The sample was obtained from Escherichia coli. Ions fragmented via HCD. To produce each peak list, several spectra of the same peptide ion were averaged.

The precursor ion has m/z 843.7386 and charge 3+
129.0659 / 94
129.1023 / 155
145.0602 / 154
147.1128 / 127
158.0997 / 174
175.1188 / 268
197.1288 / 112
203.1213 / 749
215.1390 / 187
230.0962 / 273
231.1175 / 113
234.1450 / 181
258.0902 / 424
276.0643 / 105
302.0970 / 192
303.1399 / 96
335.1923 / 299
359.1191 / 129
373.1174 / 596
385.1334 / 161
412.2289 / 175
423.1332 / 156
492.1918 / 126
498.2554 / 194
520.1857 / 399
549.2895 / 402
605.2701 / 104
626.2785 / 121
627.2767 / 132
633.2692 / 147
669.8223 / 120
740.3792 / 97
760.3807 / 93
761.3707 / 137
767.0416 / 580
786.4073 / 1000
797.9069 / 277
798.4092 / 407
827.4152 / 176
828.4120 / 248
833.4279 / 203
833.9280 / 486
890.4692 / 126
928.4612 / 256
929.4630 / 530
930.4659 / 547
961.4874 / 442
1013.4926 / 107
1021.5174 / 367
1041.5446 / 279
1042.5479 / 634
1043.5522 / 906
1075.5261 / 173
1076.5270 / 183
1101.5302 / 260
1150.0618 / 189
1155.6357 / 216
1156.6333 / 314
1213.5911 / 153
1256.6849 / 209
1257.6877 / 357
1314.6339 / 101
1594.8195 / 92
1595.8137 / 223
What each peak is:
| m/z | ion |
|---|---|
| 203.1213 | a2 |
| 373.1174 | internal PC(+57.02)D |
| 767.0416 | y20+++ |
| 833.9280 | y15++ |
| 961.4874 | y8 |
| 798.4092 | y14++ |
| 549.2895 | y4 |
| 520.1857 | internal PC(+57.02)DF |
| 1021.5174 | y18++ |
| 1101.5302 | y19++ |
| 1595.8137 | y14 |
| 1150.0618 | y20++ |
| 1076.5270 | y9 |
| 412.2289 | y3 |
| 423.1332 | internal C(+57.02)DF |
| 129.1023 | y1-H2O |
| 1213.5911 | y10 |
| 633.2692 | internal PC(+57.02)DFI |
| 147.1128 | y1 |
| 890.4692 | y16++ |
| 231.1175 | b2 |
| 1314.6339 | y11 |
Potential peptides:
1) MVPC(+57.02)DFIAPAITHN(+0.98)PLSDHHQK, probability 0.99
Modified residues: carbamidomethylation on C4 and deamidation on N14
Intensity explained: 38%
From protein: Glucose-6-phosphate isomerase (pgi, P0A6T1)
Position in protein: 398-419
Protein's organism: Escherichia coli
Residues the ladder does not order: M1-V2, D5-F6, P9-I11, P15-D18, H20-Q21